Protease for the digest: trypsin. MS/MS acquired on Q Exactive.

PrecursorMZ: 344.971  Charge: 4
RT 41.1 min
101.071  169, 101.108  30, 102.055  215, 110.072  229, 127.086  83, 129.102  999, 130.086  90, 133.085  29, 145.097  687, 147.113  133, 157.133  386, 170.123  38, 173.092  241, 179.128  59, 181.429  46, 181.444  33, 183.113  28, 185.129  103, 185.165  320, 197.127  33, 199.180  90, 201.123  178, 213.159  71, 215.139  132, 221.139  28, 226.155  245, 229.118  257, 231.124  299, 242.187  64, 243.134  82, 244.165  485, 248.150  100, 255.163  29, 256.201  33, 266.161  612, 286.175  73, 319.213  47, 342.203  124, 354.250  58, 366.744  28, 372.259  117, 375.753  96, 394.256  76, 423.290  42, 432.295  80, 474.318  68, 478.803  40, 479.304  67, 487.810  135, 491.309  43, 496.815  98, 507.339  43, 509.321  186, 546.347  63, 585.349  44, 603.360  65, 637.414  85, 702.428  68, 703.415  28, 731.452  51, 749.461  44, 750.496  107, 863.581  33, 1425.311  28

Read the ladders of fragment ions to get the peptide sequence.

Neutral mass 1375.855 Da (precursor m/z 344.971, 4+).

From a start of water plus a proton (19.018), the y ions read from the C-terminal end:
y1 147.113: +128.095 = K
y2 244.165: +97.052 = P
y3 372.259: +128.094 = K
y4 509.321: +137.062 = H
y5 637.414: +128.093 = K
y6 750.496: +113.082 = L/I
y7 863.581: +113.085 = L/I
Subtracting the last y ion from MH+: 513.28 = a gap of unknown composition

b-ion series, N-terminus onward, starting at 1.007 (a proton):
b2 173.092: +172.085 = a gap that may be A + T (this step gives no order)
b3 286.175: +113.083 = L/I

Given the precursor mass, the b ion at 286.175 and the y ion at 863.581 break bonds that are 228.11 apart: a gap that may be D + L/I, or E + V (this step gives no order)

These singly charged ions give only part of the sequence: <gap 172.085>L<gap 228.11>LLKHKPK. L stands for leucine or isoleucine, which have the same mass.

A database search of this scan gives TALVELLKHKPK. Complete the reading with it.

172.085 = TA (calculated 172.085)
228.11 = VE (calculated 228.111)
Total: 1375.855 Da calculated, 1375.855 Da from the precursor.

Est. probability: 99%
Interpreted peaks:
147.113,y1
244.165,y2
372.259,y3
509.321,y4
255.163,y4²⁺
637.414,y5
319.213,y5²⁺
750.496,y6
375.753,y6²⁺
863.581,y7
432.295,y7²⁺
496.815,y8²⁺
546.347,y9²⁺
173.092,b2
286.175,b3
129.102,y1-H2O
130.086,y1-NH3
226.155,y2-H2O
354.250,y3-H2O
491.309,y4-H2O
487.810,y8-H2O²⁺
145.097,a2
342.203,internal LVE
394.256,internal KHK
507.339,internal LKHK
101.108,immonium K
102.055,immonium E
110.072,immonium H